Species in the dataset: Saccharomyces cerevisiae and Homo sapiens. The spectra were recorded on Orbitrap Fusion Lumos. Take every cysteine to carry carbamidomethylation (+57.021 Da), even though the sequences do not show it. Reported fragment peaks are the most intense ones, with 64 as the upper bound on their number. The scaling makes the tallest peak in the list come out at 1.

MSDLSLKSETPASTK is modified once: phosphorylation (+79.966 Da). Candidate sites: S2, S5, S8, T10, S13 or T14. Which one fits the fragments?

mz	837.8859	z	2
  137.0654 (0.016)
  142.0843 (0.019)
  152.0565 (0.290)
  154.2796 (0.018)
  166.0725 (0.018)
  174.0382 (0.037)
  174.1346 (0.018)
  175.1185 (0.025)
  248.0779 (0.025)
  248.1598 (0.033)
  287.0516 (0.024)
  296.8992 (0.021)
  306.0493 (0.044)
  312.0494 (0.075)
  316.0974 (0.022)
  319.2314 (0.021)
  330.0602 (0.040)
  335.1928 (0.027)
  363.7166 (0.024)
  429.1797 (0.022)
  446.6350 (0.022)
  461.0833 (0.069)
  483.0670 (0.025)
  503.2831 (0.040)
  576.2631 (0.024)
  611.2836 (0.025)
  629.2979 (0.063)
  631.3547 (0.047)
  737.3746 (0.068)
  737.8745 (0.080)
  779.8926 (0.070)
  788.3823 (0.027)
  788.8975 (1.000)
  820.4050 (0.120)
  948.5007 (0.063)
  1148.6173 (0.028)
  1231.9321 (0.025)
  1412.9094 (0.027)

The modification lies on S2, hence MS[Phospho]DLSLKSETPASTK. Placement on S2 fits y12^2 at 631.3547 and y11 at 1148.6173; placement on S5 does not. With the modification on S2 there is a fit to y12^2 at 631.3547, y8 at 820.4050 and y9 at 948.5007; with it on S8 there is not. y12^2 at 631.3547, y8 at 820.4050 and y9 at 948.5007 can be explained by S2 but not by T10.

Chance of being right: 99%
Assignments: 248.1598 [y2] | 335.1928 [y3] | 503.2831 [y5] | 820.4050 [y8] | 948.5007 [y9] | 1148.6173 [y11] | 631.3547 [y12^2] | 316.0974 [b3-98] | 429.1797 [b4-98] | 629.2979 [b6-98] | 788.8975 [p-98^2]